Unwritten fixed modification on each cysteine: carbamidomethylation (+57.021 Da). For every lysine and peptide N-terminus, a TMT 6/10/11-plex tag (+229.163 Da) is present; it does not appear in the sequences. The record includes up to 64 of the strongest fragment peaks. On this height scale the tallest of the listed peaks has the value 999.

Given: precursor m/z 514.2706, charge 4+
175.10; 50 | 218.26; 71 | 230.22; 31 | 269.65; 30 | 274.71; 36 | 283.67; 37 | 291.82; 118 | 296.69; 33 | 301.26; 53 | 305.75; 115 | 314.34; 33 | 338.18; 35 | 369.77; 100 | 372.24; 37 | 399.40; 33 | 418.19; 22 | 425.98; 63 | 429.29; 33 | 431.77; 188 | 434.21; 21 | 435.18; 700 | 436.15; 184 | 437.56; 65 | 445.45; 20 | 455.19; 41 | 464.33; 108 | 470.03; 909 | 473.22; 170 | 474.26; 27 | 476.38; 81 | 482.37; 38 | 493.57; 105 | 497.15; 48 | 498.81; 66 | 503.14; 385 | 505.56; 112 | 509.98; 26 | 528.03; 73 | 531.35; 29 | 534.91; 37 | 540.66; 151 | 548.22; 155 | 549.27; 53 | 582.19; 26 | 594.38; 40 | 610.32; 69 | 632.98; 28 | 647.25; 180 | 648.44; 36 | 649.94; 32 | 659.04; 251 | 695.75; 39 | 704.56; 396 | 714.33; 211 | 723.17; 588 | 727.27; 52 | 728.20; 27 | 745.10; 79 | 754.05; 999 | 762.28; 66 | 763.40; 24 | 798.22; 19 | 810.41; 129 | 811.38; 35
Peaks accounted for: 175.10 y1+, 338.18 y2+, 435.18 y3+, 548.22 y4+, 647.25 y5+, 762.28 y6+, 594.38 y10++, 659.04 y11++, 723.17 y12++, 301.26 b1+, 372.24 b2+, 473.22 b3+, 610.32 b4+, 305.75 b4++, 369.77 b5++, 431.77 b10+++, 704.56 b11++, 470.03 b11+++, 754.05 b12++, 503.14 b12+++, 810.41 b13++, 540.66 b13+++, 455.19 b3-H2O+, 714.33 y12-NH3++ or y12-H2O++, 436.15 y3+ isotope, 474.26 b3+ isotope, 549.27 y4+ isotope, 648.44 y5+ isotope, 763.40 y6+ isotope
Leading candidate: AATHQERPGDDVLPYR
ID confidence: very strong, 99%
Calculated mass: 2053.0544 Da; Precursor mass error: -0.5 ppm; Intensity explained: 79%; From protein: Uncharacterized protein (PAPYR_1425, A0ABQ8USX0); Location: 147-162; Observed mass: 2053.053 Da

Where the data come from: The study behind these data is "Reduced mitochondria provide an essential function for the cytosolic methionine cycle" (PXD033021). Sample: Paratrimastix pyriformis. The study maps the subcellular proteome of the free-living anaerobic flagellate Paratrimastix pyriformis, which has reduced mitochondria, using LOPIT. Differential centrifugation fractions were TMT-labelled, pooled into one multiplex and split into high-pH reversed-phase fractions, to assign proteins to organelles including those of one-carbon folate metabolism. The sample: material: cells; tmt channels: differential centrifugation subcellular fractions (LOPIT). enzyme=trypsin. Fragment spectra were generated by CID and measured on Orbitrap Fusion. The fragment scans are low resolution (about ±0.5 m/z).